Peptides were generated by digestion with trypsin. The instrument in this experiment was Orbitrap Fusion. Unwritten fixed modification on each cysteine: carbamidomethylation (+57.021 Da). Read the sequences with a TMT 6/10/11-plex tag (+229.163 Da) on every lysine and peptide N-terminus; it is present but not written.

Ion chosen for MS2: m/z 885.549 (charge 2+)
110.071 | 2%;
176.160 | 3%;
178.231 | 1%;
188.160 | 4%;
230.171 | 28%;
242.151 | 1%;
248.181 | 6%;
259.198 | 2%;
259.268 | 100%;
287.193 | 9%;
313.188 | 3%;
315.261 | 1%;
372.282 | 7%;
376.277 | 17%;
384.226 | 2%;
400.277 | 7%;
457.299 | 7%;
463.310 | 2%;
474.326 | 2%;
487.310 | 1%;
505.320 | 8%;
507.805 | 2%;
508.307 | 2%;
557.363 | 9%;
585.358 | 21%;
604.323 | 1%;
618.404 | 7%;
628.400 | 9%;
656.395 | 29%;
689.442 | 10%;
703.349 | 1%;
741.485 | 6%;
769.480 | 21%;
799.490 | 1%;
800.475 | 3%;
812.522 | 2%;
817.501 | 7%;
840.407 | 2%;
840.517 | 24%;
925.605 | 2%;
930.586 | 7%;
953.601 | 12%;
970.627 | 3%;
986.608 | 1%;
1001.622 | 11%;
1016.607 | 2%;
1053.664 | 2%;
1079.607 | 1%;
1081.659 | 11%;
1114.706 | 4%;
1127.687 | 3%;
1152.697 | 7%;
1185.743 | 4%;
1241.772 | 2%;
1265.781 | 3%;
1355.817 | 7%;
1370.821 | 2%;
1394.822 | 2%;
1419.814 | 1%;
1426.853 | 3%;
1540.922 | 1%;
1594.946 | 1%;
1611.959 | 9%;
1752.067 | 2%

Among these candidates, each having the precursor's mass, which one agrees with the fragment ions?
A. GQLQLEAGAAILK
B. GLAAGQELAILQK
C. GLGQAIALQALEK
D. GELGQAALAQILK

It's C: GLGQAIALQALEK. Ion matches (b and y): 7 for A, 5 for B, 22 for C and 4 for D.

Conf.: 99%
Fragment annotation: [(376.277, "y1+"), (505.320, "y2+"), (618.404, "y3+"), (689.442, "y4+"), (817.501, "y5+"), (930.586, "y6+"), (1001.622, "y7+"), (1114.706, "y8+"), (1185.743, "y9+"), (1370.821, "y11+"), (287.193, "b1+"), (400.277, "b2+"), (457.299, "b3+"), (585.358, "b4+"), (656.395, "b5+"), (769.480, "b6+"), (840.517, "b7+"), (953.601, "b8+"), (1081.659, "b9+"), (1152.697, "b10+"), (1265.781, "b11+"), (1394.822, "b12+"), (487.310, "y2-H2O+"), (799.490, "y5-H2O+"), (800.475, "y5-NH3+"), (259.198, "a1+"), (372.282, "a2+"), (557.363, "a4+"), (628.400, "a5+"), (741.485, "a6+"), (812.522, "a7+"), (925.605, "a8+"), (1053.664, "a9+"), (242.151, "int LQ"), (313.188, "int QAI"), (384.226, "int QAIA"), (230.171, "whole tag")]